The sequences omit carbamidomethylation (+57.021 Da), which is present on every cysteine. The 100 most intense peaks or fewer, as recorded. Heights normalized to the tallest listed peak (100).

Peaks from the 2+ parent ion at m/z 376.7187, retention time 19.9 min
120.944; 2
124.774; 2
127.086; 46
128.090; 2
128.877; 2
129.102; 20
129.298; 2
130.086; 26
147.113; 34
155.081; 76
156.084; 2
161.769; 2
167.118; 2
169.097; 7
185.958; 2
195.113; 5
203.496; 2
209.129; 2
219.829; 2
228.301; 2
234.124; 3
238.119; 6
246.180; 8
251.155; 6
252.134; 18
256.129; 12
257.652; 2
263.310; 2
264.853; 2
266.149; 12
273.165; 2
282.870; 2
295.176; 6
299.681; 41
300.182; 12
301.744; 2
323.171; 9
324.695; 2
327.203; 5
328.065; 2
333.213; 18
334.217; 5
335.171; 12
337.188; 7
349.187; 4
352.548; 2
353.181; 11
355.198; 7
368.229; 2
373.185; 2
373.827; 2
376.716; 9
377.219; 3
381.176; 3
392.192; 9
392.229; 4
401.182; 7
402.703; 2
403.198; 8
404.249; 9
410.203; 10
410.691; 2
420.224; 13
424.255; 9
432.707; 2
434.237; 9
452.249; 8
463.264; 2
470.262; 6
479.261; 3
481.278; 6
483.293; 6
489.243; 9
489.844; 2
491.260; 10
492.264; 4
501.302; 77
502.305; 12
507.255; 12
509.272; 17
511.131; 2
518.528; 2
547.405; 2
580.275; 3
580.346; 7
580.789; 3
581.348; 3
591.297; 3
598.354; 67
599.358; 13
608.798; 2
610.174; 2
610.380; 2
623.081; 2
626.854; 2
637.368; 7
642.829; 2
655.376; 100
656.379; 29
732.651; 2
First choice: PGPPASVK
How sure: 99%
Monoisotopic mass: 751.4228 Da | Precursor error: +0.0 ppm | Bond coverage: 7 of 7 | Source protein: Titin (TTN, Q8WZ42) | Residues: 20316-20323 | Organism: Homo sapiens | Precursor neutral mass: 751.423 Da
Identified fragments: y7 = 655.376; y5 = 501.302; b2 = 155.081; y6 = 598.354; a2 = 127.086; y6++ = 299.681; y1 = 147.113; y7 isotope = 656.379; y1-NH3 = 130.086; y1-H2O = 129.102; y3 = 333.213; b3 = 252.134; y6 isotope = 599.358; b5 = 420.224; PAS internal = 256.129; b6 = 507.255; y6++ isotope = 300.182; PPA internal = 266.149; y5 isotope = 502.305; PPAS internal = 353.181; GPPA internal = 323.171; b6-H2O = 489.243; y4 = 404.249; prec++ = 376.716; y2 = 246.180; PPASV internal = 452.249; PASV internal = 355.198; y6-H2O = 580.346; PA internal = 169.097; y7-H2O = 637.368; PAS-H2O internal = 238.119; y5++ = 251.155; y5-H2O = 483.293; y3 isotope = 334.217; PP internal = 195.113; a5 = 392.229; b4 = 349.187; a6 = 479.261; prec++ isotope = 377.219; y6-H2O isotope = 581.348; b3-H2O = 234.124; a2 isotope = 128.090; b2 isotope = 156.084; PP-CO internal = 167.118

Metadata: organism=Homo sapiens. Experimental condition: clinical group: histologically normal; time: adult; material: heart; extract: basic reversed-phase peptide fractionation; method: basic reversed-phase fractionation, LTQ Orbitrap Elite; fraction: 12. The digesting enzyme was trypsin. Ion dissociation was performed by HCD.